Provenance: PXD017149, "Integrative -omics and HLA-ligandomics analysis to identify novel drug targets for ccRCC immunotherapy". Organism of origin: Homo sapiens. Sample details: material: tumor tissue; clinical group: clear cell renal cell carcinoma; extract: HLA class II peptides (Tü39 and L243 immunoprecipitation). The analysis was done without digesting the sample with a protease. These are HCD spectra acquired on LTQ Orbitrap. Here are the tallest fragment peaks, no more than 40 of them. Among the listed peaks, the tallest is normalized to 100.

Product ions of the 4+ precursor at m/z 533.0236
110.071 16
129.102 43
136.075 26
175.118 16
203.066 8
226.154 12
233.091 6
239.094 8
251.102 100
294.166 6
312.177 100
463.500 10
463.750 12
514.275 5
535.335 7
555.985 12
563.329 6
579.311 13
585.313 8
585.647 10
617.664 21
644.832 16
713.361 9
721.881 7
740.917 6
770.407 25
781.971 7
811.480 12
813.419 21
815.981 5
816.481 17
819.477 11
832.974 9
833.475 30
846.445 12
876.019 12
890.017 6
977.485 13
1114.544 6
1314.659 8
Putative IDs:
- DYPKSLHMYANRLLDHR 99%
Mods: none; Elemental formula: C94H145N29O26S; Intensity explained: 59%; Cleavages seen: 8 of 16; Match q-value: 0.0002; Protein: Apolipoprotein B-100 (APOB, P04114); Neutral mass: 2128.065 Da
Peaks accounted for: immonium H (110.071); immonium Y (136.075); y1 (175.118); int PK (226.154); a2 (251.102); y2-H2O (294.166); y2 (312.177); y15⁴⁺ (463.500); y15⁴⁺ 13C (463.750); int PKSLH (563.329); y9²⁺ (579.311); y14³⁺ (585.313); y14³⁺ 13C (585.647); y15³⁺ (617.664); y10²⁺ (644.832); y11²⁺ (713.361); y13²⁺ (813.419)